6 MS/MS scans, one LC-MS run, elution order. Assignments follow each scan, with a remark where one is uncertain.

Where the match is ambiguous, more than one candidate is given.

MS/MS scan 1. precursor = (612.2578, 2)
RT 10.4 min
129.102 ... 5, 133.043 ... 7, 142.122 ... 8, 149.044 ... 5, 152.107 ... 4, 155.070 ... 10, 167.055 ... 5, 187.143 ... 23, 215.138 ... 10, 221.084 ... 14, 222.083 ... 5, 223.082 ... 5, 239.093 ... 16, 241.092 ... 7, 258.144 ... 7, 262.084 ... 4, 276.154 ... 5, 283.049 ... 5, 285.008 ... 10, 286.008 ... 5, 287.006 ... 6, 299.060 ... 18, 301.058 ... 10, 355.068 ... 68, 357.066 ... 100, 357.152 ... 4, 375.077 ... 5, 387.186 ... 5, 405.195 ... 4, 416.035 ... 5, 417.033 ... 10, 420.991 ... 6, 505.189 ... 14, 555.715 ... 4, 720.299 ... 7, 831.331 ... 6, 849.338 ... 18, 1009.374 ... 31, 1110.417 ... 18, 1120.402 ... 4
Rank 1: LTC(cam)EE(cam)EEEK
Match confidence: 0.35
Competing matches: LTC(cam)EEE(cam)EEK (0.35)
The fragments leave the site open.
Neutral mass: 1222.501 Da
Peak annotations, taking the likeliest candidate: y1-H2O 129.102, immonium C(cam) 133.043, a2 187.143, b2 215.138, y2-H2O 258.144, y2 276.154, b3-H2O 357.152, y3-H2O 387.186, y3 405.195, y7++ 505.189, y8++ 555.715, y5 720.299, y6-H2O 831.331, y6 849.338, y7 1009.374, y8 1110.417

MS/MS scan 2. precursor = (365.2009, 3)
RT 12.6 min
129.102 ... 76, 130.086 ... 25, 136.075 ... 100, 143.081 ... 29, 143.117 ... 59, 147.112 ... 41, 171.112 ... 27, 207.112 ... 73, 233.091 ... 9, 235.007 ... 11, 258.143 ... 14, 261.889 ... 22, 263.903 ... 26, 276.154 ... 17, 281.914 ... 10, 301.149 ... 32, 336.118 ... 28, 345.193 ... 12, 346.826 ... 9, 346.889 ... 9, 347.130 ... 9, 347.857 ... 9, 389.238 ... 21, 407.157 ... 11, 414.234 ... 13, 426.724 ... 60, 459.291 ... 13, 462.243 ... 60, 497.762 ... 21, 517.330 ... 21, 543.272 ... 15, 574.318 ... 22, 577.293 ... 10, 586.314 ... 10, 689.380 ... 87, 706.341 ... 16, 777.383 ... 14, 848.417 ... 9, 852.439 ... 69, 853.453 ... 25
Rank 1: VAAYD(cam)KLEK
Match confidence: 0.75
Neutral mass: 1092.581 Da
Peak annotations: y1-H2O 129.102, y1-NH3 130.086, immonium Y 136.075, int. AA 143.081, a2 143.117, y1 147.112, b2 171.112, y2-H2O 258.143, y2 276.154, int. D(cam)K 301.149, int. YD(cam) 336.118, y5++ 345.193, y3 389.238, int. AYD(cam) 407.157, int. D(cam)KL 414.234, y6++ 426.724, y7++ 462.243, y8++ 497.762, y4 517.330, int. D(cam)KLE 543.272, int. YD(cam)KL 577.293, y5 689.380, y6 852.439, y6 isotope 853.453

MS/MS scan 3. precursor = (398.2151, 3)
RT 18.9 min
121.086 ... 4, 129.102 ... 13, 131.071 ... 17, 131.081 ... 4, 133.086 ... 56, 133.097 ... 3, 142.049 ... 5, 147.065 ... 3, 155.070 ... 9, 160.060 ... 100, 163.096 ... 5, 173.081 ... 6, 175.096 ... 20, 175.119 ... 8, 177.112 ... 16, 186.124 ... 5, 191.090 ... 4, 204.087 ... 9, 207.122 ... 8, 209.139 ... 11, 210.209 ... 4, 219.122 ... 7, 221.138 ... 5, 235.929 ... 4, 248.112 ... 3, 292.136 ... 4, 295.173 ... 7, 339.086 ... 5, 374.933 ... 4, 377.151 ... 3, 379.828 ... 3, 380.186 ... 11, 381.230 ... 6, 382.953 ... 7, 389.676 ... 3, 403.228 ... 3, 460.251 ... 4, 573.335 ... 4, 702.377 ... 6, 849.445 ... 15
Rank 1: ASGKFELLD(cam)R
Match confidence: 0.35
Neutral mass: 1191.623 Da
Peak annotations: a2 131.081, y1 175.119, y3 460.251, y4 573.335, y5 702.377, y6 849.445

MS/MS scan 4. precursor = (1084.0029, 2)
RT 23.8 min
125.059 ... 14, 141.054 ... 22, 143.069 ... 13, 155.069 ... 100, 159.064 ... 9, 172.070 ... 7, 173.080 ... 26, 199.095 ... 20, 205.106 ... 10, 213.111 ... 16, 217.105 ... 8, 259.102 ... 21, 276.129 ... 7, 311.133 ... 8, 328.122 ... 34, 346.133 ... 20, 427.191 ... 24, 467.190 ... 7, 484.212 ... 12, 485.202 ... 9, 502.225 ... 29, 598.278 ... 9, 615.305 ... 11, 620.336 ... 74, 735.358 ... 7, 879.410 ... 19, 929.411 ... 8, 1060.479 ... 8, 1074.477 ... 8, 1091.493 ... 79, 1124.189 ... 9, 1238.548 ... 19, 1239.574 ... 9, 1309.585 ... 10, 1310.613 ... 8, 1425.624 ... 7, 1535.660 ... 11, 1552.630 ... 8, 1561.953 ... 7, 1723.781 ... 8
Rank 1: (cam)-SNSVGIQDAFPDGSDPTFQK
Match confidence: 0.60
Neutral mass: 2165.991 Da
Peak annotations: b2 259.102, int. FQ 276.129, b3-H2O 328.122, b3 346.133, b4-H2O 427.191, b5-H2O 484.212, b5-NH3 485.202, b5 502.225, b6-NH3 598.278, b6 615.305, y5 620.336, y6 735.358, y8 879.410, b9 929.411, y10-NH3 1074.477, y10 1091.493, y11 1238.548, y12 1309.585, y14-NH3 1535.660

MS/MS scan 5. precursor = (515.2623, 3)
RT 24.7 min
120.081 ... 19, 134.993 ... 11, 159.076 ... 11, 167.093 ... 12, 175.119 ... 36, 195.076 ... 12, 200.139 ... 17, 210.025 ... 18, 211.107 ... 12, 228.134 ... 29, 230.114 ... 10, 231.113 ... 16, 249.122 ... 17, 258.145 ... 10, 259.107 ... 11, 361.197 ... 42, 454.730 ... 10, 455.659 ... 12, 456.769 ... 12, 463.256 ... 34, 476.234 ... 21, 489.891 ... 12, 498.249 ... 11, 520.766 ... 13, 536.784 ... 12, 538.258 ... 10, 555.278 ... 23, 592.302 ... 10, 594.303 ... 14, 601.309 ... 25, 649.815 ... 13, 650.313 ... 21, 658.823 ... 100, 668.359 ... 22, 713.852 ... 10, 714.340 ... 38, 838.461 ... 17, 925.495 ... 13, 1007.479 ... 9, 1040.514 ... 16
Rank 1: VQEFDSGLLH(cam)WR
Match confidence: 0.75
Neutral mass: 1542.765 Da
Peak annotations: immonium F 120.081, y1 175.119, a2 200.139, b2-NH3 211.107, b2 228.134, int. SGL 258.145, y2 361.197, y7-NH3++ 454.730, y7++ 463.256, y8++ 520.766, y3-NH3 538.258, y3 555.278, b10++ 592.302, y9++ 594.303, y10-H2O++ 649.815, y10-NH3++ 650.313, y10++ 658.823, y4 668.359, y11-H2O++ 713.852, y11-NH3++ 714.340, y6 838.461, y7 925.495, y8 1040.514

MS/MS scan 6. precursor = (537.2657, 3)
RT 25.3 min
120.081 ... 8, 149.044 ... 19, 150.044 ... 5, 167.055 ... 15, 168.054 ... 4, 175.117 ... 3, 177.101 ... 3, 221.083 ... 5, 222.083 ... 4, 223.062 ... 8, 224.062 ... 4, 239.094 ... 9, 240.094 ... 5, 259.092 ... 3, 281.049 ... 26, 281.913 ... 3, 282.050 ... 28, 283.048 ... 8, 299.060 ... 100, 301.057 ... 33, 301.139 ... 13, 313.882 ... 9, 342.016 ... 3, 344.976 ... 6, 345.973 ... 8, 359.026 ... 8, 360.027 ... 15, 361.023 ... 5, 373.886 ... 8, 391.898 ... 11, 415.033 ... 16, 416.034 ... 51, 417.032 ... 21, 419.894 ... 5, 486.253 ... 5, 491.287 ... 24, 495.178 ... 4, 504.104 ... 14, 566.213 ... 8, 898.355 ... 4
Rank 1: (cam)-ITDVIIGFQAC(cam)C(cam)R
Match confidence: 0.30
Competing matches: ITD(cam)VIIGFQAC(cam)C(cam)R (0.10)
The fragments leave the site open.
Neutral mass: 1608.775 Da
Peak annotations, taking the likeliest candidate: immonium F 120.081, y1 175.117, b4 486.253, y3 495.178, y4 566.213, y7 898.355

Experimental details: Cleavage enzyme: trypsin. Acquired on Q Exactive HF with HCD.